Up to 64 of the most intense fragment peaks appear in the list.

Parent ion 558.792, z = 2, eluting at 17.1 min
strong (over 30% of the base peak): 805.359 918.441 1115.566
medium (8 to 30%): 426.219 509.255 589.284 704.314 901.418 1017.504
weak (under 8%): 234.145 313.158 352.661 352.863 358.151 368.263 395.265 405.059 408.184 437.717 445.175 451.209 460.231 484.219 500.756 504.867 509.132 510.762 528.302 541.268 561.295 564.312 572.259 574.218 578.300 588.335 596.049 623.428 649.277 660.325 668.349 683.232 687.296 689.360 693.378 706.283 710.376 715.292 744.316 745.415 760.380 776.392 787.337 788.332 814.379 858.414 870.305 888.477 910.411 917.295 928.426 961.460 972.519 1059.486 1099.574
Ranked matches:
1. VVLTDYH(cam)GR: likely
Neutral mass: 1115.569 Da
Peak assignments: y3 (426.219), y4 (589.284), y5 (704.314), y5^2+ (352.661), y6 (805.359), y7 (918.441), y8 (1017.504), y8^2+ (509.255), b5 (528.302), y4-NH3 (572.259), y5-NH3 (687.296), y6-H2O (787.337), y6-NH3 (788.332), y7-NH3 (901.418), y7-NH3^2+ (451.209), b4-H2O (395.265), internal YH(cam) (358.151)

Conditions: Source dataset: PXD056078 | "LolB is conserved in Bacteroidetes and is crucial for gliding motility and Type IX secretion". The sample under study is from Flavobacterium johnsoniae. Cleaved with trypsin. The instrument used was timsTOF Pro.